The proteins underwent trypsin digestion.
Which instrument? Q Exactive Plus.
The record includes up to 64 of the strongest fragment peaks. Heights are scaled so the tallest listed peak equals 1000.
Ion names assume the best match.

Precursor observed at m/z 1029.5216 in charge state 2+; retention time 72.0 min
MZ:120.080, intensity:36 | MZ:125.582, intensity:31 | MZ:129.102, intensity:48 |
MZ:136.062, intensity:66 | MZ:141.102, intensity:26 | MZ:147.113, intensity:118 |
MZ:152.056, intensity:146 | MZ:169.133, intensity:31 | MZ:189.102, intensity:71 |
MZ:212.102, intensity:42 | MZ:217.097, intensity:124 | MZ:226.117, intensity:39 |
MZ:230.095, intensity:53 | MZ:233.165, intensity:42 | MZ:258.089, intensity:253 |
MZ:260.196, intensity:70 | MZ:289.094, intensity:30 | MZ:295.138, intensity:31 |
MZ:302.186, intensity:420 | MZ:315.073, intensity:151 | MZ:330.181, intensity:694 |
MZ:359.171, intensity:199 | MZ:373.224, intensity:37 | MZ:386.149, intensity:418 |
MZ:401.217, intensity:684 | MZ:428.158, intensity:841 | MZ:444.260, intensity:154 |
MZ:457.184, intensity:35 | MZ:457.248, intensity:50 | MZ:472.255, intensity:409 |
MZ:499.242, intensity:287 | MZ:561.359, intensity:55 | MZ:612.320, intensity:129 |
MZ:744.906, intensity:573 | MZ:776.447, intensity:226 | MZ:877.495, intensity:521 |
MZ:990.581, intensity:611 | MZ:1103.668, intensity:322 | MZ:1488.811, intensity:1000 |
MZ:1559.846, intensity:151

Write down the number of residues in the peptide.
Length: 18 residues.

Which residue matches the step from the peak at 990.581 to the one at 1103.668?
The match is leucine or isoleucine (L/I): gap 113.087, residue mass 113.084.

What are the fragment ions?
147.11: y1, 260.20: y2, 561.36: y5, 776.45: y7, 877.50: y8, 990.58: y9, 1103.67: y10, 1488.81: y13, 744.91: y13(2+), 1559.85: y14, 315.07: b2, 428.16: b3, 129.10: y1-18, 217.10: b2-98, 330.18: b3-98, 401.22: b4-98, 472.26: b5-98, 230.10: internal PC(cam)-28, 258.09: internal PC(cam), 289.09: internal C(cam)Q, 386.15: internal PC(cam)Q, 457.18: internal APC(cam)Q, 612.32: internal PC(cam)QII, 120.08: imm. F

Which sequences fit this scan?
S(ph)FIAAPC(cam)QIITNTSTLLK
Certainty: 0.99

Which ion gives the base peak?
The signal at m/z 1488.811 is annotated y13: the last 13 residues (PCQIITNTSTLLK), charge 1+.

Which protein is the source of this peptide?
Shugoshin 1 (SGO1, Q5FBB7), residues 38 to 55.